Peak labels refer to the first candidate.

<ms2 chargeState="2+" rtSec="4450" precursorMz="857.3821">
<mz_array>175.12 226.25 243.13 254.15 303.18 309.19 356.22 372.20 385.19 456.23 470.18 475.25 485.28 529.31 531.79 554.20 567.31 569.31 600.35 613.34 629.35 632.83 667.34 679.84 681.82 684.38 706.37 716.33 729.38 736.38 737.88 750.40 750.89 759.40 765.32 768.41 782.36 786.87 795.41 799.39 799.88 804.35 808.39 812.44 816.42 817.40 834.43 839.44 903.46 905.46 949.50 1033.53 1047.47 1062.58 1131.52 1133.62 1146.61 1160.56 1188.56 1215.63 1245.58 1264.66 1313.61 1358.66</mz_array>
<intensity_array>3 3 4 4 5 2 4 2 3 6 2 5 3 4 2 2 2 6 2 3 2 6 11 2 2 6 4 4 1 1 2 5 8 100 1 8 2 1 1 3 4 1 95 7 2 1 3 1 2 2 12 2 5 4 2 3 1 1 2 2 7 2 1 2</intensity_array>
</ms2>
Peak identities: y1 175.12, b3-H3PO4 254.15, y2 303.18, y3-H3PO4 372.20, b4-H3PO4 385.19, b5-H3PO4 456.23, y3 470.18, y8-H3PO4²⁺ 475.25, y4-H3PO4 485.28, y9-H3PO4²⁺ 531.79, b5 554.20, y10-H3PO4²⁺ 567.31, b6-H3PO4 569.31, y5-H3PO4 613.34, y11-H3PO4²⁺ 632.83, y11²⁺ 681.82, y6-H3PO4 684.38, b7-H3PO4 706.37, y12-H3PO4²⁺ 716.33, y12²⁺ 765.32, y6 782.36, b7 804.35, p-H3PO4²⁺ 808.39, y7-H3PO4 812.44, b8-H3PO4 834.43, b9-H3PO4 905.46, y8-H3PO4 949.50, b10-H3PO4 1033.53, y8 1047.47, y9-H3PO4 1062.58, y10-H3PO4 1133.62, b11-H3PO4 1146.61, y9 1160.56, y11-H3PO4 1264.66, b12-H3PO4 1313.61
Ranking:
#1 ALS(ph)MAIHQAQLS(ph)QR: confident
Formula: C65H114N22O26P2S
Calculated mass: 1712.7471 Da
Bond coverage: 9 of 13
Measured neutral mass: 1712.750 Da
Order not shown by the fragments: A1-L2, M4-A5, A9-L11
Looks chimeric with: LEILGGNNSSEAPLSGR, 2+, precursor 857.44. Ions: b2 243.13, b3 356.22, y5 529.31, y6 600.35, y8 816.42, y9 903.46, y12 1188.56, y13 1245.58, y14 1358.66

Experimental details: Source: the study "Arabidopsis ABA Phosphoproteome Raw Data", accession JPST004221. The sample comes from Arabidopsis thaliana. The sample: strain: Col-0; genotype: wild type; material: root; treatment: abscisic acid (ABA); dose: 50 µM; time: 0 min; extract: phosphopeptide enrichment (HAMMOC). The protease here was trypsin. Peptides were fragmented with HCD and the spectra were recorded on Q Exactive.